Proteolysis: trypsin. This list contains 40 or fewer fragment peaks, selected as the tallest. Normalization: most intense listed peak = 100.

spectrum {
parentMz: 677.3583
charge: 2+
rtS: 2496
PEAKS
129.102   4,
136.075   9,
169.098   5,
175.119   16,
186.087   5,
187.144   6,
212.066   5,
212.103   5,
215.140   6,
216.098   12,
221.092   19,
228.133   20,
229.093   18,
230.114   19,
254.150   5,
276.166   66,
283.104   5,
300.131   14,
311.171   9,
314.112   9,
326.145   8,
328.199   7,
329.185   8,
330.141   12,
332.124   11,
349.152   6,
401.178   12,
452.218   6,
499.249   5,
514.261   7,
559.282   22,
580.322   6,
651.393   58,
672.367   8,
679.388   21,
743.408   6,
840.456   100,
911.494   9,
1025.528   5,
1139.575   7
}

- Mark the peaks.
  y1 175.12 | y2 276.17 | y5 559.28 | y6 672.37 | y7 743.41 | y8 840.46 | y9 911.49 | y10 1025.53 | y11 1139.58 | b2 215.14 | b3 329.19 | b5 514.26 | b3-H2O 311.17 | a2 187.14 | int AP 169.10 | int NA 186.09 | int TN 216.10 | int NN 229.09 | int NNA 300.13 | int TNN 330.14 | int TNNA 401.18

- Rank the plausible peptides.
  #1 ITNNAPALPADTR 99%

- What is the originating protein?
  Ran-binding protein 1 (PTSG_03188, F2U4H0, Salpingoeca rosetta), residues 211 to 223.

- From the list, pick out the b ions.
  b2, b3 and b5.

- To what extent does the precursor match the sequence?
  The calculated m/z is 677.3597, so the error is -2.1 ppm.